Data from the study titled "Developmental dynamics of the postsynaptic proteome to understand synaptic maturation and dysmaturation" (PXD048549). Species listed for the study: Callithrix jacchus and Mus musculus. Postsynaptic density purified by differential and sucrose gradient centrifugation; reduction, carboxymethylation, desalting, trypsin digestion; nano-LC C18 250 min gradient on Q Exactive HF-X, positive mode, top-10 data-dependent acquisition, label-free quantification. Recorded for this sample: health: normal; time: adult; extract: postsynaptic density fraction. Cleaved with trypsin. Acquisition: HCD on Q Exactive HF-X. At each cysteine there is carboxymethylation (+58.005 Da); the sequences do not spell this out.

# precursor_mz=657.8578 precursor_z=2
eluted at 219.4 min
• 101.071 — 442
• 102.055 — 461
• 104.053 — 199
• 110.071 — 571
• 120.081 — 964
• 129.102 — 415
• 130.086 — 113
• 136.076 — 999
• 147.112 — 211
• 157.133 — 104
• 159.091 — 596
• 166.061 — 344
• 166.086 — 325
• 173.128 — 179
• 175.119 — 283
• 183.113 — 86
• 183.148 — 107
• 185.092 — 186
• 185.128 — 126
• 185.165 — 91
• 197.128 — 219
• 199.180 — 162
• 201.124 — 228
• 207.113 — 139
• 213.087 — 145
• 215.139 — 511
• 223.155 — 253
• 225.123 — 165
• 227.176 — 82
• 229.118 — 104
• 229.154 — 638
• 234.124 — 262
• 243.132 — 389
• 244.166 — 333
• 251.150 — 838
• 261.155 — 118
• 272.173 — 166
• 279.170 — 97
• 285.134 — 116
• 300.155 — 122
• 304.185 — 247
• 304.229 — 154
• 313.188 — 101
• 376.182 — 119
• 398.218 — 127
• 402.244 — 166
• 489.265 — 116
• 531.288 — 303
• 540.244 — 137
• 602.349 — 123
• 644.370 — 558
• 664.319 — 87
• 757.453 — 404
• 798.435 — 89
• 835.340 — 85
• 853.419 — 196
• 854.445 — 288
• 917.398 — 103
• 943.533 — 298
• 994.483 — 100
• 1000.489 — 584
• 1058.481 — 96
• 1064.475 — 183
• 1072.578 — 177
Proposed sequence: ELEWLLEINR, firm
Modifications: none; Elemental formula: C60H95N15O18; Error: +2.4 ppm; Share of listed intensity explained: 27%; Backbone bonds with an ion: 7 of 9; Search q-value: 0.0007; Neutral mass: 1313.701 Da; Termini: one end was not made by the enzyme; Residues the ladder does not order: E1-L2, I8-N9
Marked peaks: a1 at 102.055, imm. W at 159.091, y1 at 175.119, a2 at 215.139, b2-H2O at 225.123, b2 at 243.132, y3 at 402.244, y4 at 531.288, b4-H2O at 540.244, y5 at 644.370, y6 at 757.453, y7 at 943.533, y8 at 1072.578